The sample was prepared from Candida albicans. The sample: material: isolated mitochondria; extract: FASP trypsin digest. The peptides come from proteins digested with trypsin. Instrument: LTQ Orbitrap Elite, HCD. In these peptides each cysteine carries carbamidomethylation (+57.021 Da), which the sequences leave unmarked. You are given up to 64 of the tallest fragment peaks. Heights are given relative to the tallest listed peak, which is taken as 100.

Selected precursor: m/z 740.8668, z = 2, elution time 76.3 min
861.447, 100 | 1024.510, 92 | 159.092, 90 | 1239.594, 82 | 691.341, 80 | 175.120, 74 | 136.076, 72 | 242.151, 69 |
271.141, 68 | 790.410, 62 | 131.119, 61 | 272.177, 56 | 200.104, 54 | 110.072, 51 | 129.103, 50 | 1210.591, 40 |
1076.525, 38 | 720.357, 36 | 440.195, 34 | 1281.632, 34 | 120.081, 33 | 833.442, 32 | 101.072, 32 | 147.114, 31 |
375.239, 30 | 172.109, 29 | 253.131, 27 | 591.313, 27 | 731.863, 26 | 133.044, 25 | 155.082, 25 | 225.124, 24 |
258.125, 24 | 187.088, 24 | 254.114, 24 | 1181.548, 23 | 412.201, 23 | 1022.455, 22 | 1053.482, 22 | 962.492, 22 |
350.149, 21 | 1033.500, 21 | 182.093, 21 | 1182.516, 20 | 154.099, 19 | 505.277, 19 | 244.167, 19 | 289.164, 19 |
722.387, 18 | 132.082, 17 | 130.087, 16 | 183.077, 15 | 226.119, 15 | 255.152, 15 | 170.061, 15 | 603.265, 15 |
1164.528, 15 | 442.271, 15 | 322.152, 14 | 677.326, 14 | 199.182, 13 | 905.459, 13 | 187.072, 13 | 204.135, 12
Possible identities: {"QAAWYAVGETAASR": "99%"}
Modified residues: none
Formula: C65H97N19O21
Theoretical neutral mass: 1479.7106 Da
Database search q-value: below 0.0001
Source protein: Sidoreflexin (CAALFM_C109470CA, Q5APF5)
Observed mass: 1479.719 Da
Order taken from the database: Q1-A2, G8-E9, T10-S13
Interpreted peaks:
mz,ion
175.120,y1
505.277,y5
691.341,y7
790.410,y8
861.447,y9
1024.510,y10
1210.591,y11
1281.632,y12
200.104,b2
271.141,b3
182.093,b2-H2O
183.077,b2-NH3
253.131,b3-H2O
254.114,b3-NH3
440.195,b4-NH3
603.265,b5-NH3
101.072,a1
172.109,a2
731.863,precursor-H2O^2+
187.072,internal-GE
258.125,internal-AW
350.149,internal-WY
136.076,imm Y
159.092,imm W